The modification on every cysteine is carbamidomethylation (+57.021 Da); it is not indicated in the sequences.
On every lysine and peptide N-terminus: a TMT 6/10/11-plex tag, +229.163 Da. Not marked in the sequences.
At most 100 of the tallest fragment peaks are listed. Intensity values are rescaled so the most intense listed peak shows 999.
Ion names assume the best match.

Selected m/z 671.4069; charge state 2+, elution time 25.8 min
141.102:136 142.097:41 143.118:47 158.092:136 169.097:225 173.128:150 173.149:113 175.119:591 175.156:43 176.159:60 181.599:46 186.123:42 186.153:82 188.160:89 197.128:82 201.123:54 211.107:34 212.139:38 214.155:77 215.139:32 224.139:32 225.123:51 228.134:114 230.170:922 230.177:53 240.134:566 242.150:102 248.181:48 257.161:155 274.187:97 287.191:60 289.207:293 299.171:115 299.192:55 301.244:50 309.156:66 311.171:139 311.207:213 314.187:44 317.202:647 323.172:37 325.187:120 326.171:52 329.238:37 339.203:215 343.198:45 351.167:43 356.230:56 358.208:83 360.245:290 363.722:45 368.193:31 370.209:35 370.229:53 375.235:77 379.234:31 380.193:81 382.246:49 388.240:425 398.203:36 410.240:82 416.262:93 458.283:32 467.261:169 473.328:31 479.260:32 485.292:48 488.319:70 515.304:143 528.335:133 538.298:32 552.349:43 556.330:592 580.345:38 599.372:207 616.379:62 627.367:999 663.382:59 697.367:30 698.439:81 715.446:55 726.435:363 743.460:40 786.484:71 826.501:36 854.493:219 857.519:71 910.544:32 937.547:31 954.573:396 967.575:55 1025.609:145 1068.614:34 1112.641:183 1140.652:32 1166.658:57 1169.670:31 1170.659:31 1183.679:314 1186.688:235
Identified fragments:
175.119	y1 +R
274.187	y2 +V
375.235	y3 +T
488.319	y4 +L
616.379	y5 +Q
715.446	y6 +V
786.484	y7 +A
857.519	y8 +A
954.573	y9 +P
1025.609	y10 +A
317.202	b1 +S
388.240	b2 +A
485.292	b3 +P
556.330	b4 +A
627.367	b5 +A
726.435	b6 +V
854.493	b7 +Q
967.575	b8 +L
158.092	y1-NH3
257.161	y2-NH3
358.208	y3-NH3
937.547	y9-NH3
370.229	b2-H2O
289.207	a1
360.245	a2
528.335	a4
599.372	a5
698.439	a6
826.501	a7
141.102	internal AP-CO
169.097	internal AP
173.128	internal TV-CO
197.128	internal LT-H2O
201.123	internal TV
214.155	internal QL-CO
215.139	internal LT
228.134	internal VQ
240.134	internal APA
242.150	internal QL
299.171	internal AVQ
311.171	internal APAA
325.187	internal QLT-H2O
339.203	internal PAAV
343.198	internal QLT
370.209	internal AAVQ
467.261	internal PAAVQ
580.345	internal PAAVQL
230.170	intact tag
Top candidate: SAPAAVQLTVR
Conf.: 0.99
Other possibilities: none in contention
Calculated monoisotopic mass: 1340.7979 Da
Error: +1.0 ppm
Explained intensity: 74%
Cleavages seen: 10 of 10
Organism: Rattus norvegicus

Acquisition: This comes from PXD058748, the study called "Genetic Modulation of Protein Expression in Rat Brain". The sample originates from Rattus norvegicus. Conditions of this sample: material: whole brain. Digestion: trypsin. For these measurements the instrument was Orbitrap Fusion and fragmentation was done by HCD.